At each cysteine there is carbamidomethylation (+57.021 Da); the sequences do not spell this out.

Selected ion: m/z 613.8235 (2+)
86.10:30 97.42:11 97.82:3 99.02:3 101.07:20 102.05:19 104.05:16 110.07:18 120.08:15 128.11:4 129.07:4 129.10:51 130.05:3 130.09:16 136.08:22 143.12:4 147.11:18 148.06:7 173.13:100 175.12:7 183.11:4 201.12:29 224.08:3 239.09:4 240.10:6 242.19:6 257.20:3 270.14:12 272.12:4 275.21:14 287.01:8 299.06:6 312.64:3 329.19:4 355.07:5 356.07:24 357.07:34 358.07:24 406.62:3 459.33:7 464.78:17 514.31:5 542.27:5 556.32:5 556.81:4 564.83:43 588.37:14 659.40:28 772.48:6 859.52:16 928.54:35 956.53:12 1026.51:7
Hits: {"TVS[Phospho]SLAEALKK": "95%"}
Calculated mass: 1225.6319 Da
Share of listed intensity explained: 63%
Bonds covered: 8 of 10
Neutral mass: 1225.632 Da
Residues the ladder does not order: T1-V2, A8-L9
Fragment annotation: y1 147.11, y2 275.21, y4 459.33, y5 588.37, y6 659.40, y7 772.48, y8 859.52, y9 1026.51, b2 201.12, y1-H2O 129.10, y1-NH3 130.09, y2-H2O 257.20, y9-H3PO4 928.54, y9-H3PO4 2+ 464.78, y10-H3PO4 2+ 514.31, b2-H2O 183.11, b3-H3PO4 270.14, a2 173.13, parent-H3PO4 2+ 564.83, int(LK) 242.19, int(AEA) 272.12, Imm-L/I 86.10, Imm-E 102.05

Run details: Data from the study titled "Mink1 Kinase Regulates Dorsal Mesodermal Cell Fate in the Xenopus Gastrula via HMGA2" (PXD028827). Organism: Xenopus tropicalis. Sample conditions: material: whole embryo lysate, soluble fraction; genotype: mink1 crispant; treatment: Cas9 with mink1 sgRNA injection; time: stage 10. Acquisition was done on LTQ Orbitrap Elite.